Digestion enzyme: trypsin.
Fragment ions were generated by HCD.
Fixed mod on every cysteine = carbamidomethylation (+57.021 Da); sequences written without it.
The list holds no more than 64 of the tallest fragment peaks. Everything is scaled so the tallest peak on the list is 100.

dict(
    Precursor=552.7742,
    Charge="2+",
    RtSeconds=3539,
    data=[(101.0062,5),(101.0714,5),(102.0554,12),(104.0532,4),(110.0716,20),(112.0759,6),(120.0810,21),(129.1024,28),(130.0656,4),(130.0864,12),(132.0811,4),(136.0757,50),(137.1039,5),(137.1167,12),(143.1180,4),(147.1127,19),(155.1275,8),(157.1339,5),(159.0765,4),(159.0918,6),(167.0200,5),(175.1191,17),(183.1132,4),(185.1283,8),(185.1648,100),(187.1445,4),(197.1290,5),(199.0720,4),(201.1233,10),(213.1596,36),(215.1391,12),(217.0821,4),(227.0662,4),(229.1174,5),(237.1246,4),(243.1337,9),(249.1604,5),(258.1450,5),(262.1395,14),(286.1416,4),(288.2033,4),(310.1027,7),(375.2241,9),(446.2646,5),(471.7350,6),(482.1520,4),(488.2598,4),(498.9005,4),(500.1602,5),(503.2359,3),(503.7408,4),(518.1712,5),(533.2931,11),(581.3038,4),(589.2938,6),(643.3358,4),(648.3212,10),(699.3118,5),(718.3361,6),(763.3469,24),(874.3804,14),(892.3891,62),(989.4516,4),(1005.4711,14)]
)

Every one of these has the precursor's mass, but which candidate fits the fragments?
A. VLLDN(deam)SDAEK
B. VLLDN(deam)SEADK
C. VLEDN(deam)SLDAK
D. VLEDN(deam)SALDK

D fits best. Ion matches (b and y): 6 for A, 7 for B, 9 for C and 11 for D.

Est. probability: 0.99
Peak assignments:
a2: 185.1648
y8: 892.3891
b2: 213.1596
y1-H2O: 129.1024
y7: 763.3469
y1: 147.1127
y8-H2O: 874.3804
y9: 1005.4711
y2: 262.1395
imm E: 102.0554
internal LE-CO: 215.1391
y1-NH3: 130.0864
y5: 533.2931
internal LD-CO: 201.1233
y6: 648.3212
internal LE: 243.1337
y3: 375.2241
internal AL: 185.1283
internal LD: 229.1174
y4: 446.2646
internal AL-CO: 157.1339
y5-H2O^2: 258.1450
internal SA: 159.0765
y9^2 13C: 503.7408
y9^2: 503.2359